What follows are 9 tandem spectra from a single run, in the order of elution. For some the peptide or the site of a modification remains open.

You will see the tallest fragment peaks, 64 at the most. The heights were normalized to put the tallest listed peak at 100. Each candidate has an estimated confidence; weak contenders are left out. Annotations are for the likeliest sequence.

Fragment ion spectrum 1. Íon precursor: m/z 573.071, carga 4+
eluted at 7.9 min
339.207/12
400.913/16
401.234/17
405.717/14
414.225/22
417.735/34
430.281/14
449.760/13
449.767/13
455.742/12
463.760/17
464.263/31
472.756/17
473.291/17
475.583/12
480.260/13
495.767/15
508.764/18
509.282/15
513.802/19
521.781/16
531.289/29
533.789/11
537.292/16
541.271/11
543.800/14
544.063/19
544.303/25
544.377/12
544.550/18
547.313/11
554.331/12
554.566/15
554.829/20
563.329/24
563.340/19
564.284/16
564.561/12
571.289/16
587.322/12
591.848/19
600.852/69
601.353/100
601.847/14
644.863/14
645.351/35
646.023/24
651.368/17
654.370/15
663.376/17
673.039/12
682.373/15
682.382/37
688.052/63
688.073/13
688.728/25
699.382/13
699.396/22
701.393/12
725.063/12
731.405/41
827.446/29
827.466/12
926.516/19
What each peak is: 544.377 y5, 473.291 y9^2+, 600.852 y12^2+ +PGT, 682.382 y13^2+ +Y, 645.351 y19^3+, 688.052 y20^3+ +K, 827.446 b8, 414.225 b8^2+, 926.516 b9 +V, 463.760 b9^2+, 591.848 y12-18^2+, 339.207 b3-17, 405.717 b8-17^2+, 601.353 y12^2+ isotope
Best hit: VQKSRNGGVYPGTSGEKKLKVG (0.90)

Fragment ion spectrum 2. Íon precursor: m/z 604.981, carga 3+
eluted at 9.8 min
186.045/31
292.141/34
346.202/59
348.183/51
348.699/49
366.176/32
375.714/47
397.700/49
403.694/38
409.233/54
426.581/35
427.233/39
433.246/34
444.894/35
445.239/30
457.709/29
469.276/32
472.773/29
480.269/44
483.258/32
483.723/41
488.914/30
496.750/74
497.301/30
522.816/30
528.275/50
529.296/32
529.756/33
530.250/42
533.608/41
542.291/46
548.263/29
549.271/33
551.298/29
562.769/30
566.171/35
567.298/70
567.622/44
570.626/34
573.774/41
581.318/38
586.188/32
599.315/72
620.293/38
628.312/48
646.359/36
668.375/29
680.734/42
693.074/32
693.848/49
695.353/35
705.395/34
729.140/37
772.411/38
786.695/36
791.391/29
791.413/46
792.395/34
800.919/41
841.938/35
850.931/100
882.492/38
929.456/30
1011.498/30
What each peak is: 409.233 y3 +HPR, 480.269 y4 +A, 581.318 y5 +T, 695.353 y6 +N, 348.183 y6^2+, 628.312 y12^2+, 533.608 y15^3+ +QSK, 705.395 b6, 403.694 y7-18^2+, 791.391 y15-17^2+, 693.848 b14-18^2+, 599.315 precursor-17^3+
Best hit: LTQSKFVGGAENTAHPR (0.90)

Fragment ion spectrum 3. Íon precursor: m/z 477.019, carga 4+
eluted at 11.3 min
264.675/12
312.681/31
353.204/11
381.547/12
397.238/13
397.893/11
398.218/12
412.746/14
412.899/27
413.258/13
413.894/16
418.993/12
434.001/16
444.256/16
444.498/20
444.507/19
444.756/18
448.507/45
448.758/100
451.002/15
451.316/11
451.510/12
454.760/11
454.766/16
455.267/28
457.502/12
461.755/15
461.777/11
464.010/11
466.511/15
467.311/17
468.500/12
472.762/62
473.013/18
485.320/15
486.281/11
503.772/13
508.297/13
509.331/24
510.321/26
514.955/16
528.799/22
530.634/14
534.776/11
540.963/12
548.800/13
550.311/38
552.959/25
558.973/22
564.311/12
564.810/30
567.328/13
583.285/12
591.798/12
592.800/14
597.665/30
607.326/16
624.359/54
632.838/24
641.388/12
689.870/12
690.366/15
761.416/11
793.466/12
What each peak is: 641.388 y5, 591.798 y9^2+, 689.870 y11^2+ +PV, 564.311 b9^2+, 632.838 b10^2+ +H, 624.359 y5-17, 312.681 y5-17^2+, 761.416 y6-17, 583.285 y9-17^2+, 509.331 b4-18, 510.321 b4-17, 793.466 b7-17, 397.238 b7-17^2+, 472.762 precursor-17^4+, 473.013 precursor-17^4+ isotope, 690.366 y11^2+ isotope
Best hit: TLRRPVSMWHPVRRN (0.90)

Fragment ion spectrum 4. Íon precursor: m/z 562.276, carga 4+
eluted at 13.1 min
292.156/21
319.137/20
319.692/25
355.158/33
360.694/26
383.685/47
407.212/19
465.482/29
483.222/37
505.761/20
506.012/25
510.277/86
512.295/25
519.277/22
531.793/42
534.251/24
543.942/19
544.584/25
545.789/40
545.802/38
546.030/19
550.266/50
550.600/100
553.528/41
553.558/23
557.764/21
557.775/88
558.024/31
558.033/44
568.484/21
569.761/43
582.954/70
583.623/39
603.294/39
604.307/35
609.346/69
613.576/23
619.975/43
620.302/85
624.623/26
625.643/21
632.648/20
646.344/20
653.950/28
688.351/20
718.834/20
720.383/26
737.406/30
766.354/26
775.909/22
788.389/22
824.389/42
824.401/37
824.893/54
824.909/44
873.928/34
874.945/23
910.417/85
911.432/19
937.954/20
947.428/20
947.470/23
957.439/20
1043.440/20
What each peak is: 319.137 y2 +HY, 603.294 y4 +QR, 766.354 y5 +Y, 383.685 y5^2+, 910.417 y7 +GS, 569.761 y9^2+ +PM, 824.389 y14^2+, 873.928 y15^2+ +V, 582.954 y15^3+, 937.954 y16^2+ +Q, 625.643 y16^3+, 519.277 b10^2+, 355.158 b4-17, 483.222 b5-17, 510.277 b10-18^2+, 545.789 b11-18^2+, 688.351 b14-18^2+, 557.775 precursor-18^4+, 558.024 precursor-17^4+, 824.893 y14^2+ isotope
Best hit: QTAAQVGRPQAPMGSYQRHY (0.90)

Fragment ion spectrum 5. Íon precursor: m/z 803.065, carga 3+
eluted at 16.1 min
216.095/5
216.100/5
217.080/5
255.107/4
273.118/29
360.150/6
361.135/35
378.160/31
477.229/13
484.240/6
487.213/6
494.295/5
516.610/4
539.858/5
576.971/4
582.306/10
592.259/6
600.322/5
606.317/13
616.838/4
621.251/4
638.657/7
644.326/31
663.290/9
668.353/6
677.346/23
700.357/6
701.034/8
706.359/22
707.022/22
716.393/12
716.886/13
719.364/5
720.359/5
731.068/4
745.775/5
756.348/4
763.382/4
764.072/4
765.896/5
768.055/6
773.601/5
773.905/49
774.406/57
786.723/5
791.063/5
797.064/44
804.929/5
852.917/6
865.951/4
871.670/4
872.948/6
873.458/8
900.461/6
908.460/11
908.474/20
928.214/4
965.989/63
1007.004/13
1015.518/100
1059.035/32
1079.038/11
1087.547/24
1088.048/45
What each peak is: 378.160 y4, 477.229 y5 +V, 592.259 y6 +D, 663.290 y7 +A, 494.295 b8^2+, 616.838 b11^2+ +TGS, 716.393 b14^2+ +AGA, 773.905 b15^2+ +D, 872.948 b17^2+ +PT, 908.474 b18^2+ +A, 965.989 b19^2+ +D, 1015.518 b20^2+ +V, 1059.035 b21^2+ +S, 1087.547 b22^2+ +G, 216.100 y2-18, 217.080 y2-17, 273.118 y3-18, 360.150 y4-18, 361.135 y4-17, 1007.004 b20-17^2+, 1079.038 b22-17^2+, 797.064 precursor-18^3+, 484.240 PTADV internal, 774.406 b15^2+ isotope, 873.458 b17^2+ isotope, 1088.048 b22^2+ isotope
Best hit: NLYIKRAQTGSAGADPTADVSGQS (0.90)

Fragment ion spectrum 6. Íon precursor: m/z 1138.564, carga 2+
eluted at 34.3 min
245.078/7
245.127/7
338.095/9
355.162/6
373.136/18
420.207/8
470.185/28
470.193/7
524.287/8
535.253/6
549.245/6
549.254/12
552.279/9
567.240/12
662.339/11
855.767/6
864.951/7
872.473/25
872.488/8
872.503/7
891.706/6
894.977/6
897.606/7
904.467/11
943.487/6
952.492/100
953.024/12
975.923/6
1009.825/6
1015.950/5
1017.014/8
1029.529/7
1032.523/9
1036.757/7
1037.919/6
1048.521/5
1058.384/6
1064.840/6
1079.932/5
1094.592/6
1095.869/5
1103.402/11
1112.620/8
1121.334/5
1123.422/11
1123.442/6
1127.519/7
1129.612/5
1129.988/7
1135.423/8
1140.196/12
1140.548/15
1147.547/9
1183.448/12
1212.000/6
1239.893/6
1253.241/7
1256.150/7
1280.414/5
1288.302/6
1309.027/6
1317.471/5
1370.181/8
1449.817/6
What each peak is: 420.207 y4, 549.254 y5 +E, 662.339 y6 +L, 872.473 y8 +PL, 952.492 y19^2+, 1017.014 y20^2+ +E, 373.136 b3 +[Acetyl]-SNE, 470.185 b4 +P, 567.240 b5 +P, 943.487 y19-18^2+, 1048.521 b20-18^2+, 552.279 PPPPY internal
Best hit: [Acetyl]-SNEPPPPYPGGPTAPLLEEKSG (0.90)

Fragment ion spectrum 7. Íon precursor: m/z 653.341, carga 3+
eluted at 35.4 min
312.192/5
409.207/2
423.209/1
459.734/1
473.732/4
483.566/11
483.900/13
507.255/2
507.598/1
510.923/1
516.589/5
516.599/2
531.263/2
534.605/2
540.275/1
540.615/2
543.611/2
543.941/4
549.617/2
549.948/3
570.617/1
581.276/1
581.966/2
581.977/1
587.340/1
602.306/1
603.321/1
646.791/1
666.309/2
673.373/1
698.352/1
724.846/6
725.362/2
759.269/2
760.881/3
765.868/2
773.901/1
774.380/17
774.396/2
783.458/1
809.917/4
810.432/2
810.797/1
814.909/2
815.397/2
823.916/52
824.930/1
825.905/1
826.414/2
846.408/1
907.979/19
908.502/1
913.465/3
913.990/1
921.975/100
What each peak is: 312.192 y3 +PVP, 423.209 b8^2+, 473.732 b9^2+ +T, 581.276 b11^2+ +NT, 646.791 b12^2+ +M, 724.846 b13^2+ +R, 774.380 b14^2+ +V, 823.916 b15^2+ +V, 921.975 b17^2+ +PV, 765.868 b14-17^2+, 814.909 b15-18^2+, 815.397 b15-17^2+, 913.465 b17-17^2+
Best hit: GWRPGSGFTNTMRVVPVP (0.90)

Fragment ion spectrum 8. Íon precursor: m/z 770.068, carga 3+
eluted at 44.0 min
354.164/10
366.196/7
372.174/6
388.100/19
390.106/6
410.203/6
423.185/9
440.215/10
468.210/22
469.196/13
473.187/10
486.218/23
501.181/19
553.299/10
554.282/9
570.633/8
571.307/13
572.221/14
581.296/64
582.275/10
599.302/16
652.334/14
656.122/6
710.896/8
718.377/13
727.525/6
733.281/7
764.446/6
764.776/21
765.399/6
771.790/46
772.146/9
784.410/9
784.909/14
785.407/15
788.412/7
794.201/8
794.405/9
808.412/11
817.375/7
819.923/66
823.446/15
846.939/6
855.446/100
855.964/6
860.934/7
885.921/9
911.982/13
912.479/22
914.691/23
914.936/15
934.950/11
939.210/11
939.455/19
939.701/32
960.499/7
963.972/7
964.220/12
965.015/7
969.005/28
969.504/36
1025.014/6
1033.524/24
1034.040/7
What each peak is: 581.296 y5, 710.896 y12^2+, 784.410 y13^2+ +M[Oxidation], 819.923 y14^2+ +A, 855.446 y15^2+ +A, 911.982 y16^2+ +L, 969.005 y17^2+ +N, 1033.524 y18^2+ +E, 372.174 b3 +ELE, 486.218 b4 +N, 599.302 b5 +L, 823.446 y15-64^2+, 846.939 y15-17^2+, 960.499 y17-17^2+, 1025.014 y18-17^2+, 354.164 b3-18, 468.210 b4-18, 469.196 b4-17, 582.275 b5-17, 652.334 b6-18, 571.307 a5, 784.909 y13^2+ isotope, 785.407 y13^2+ 2nd isotope, 912.479 y16^2+ isotope, 969.504 y17^2+ isotope
Best hit: ELENLAAM[Oxidation]DLELQKIAEKFS (0.90)

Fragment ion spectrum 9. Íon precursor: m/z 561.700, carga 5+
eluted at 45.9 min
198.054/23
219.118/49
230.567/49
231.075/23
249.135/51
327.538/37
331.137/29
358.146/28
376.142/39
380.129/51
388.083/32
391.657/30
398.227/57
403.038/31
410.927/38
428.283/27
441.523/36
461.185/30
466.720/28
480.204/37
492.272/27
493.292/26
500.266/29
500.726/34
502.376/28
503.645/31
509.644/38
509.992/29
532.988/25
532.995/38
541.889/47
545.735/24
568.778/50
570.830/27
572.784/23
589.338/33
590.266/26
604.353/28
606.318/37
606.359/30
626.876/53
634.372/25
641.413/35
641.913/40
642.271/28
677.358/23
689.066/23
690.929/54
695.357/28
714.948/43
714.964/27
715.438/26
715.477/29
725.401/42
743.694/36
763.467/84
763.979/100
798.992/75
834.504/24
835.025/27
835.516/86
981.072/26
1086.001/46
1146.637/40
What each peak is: 641.413 y10^2+, 714.948 y11^2+ +F, 763.467 y12^2+ +P, 798.992 y13^2+ +A, 532.995 y13^3+, 834.504 y14^2+ +A, 380.129 b3 +MM[Oxidation]T, 642.271 b5 +VY, 461.185 b4-18, 641.913 y10^2+ isotope
Best hit: MM[Oxidation]TVYFGSGFAAPFFIVRHQLLKK (0.45); or M[Oxidation]MTVYFGSGFAAPFFIVRHQLLKK (0.45)
The doubt is over which residue is modified.

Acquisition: The sample comes from Mus musculus. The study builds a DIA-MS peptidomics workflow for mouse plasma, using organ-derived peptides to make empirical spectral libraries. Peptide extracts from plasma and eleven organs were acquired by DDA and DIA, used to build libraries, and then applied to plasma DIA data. Sample conditions: material: hippocampus; extract: endogenous peptide extract. No protease was used to prepare these peptides. Mass spectrometer used: timsTOF HT.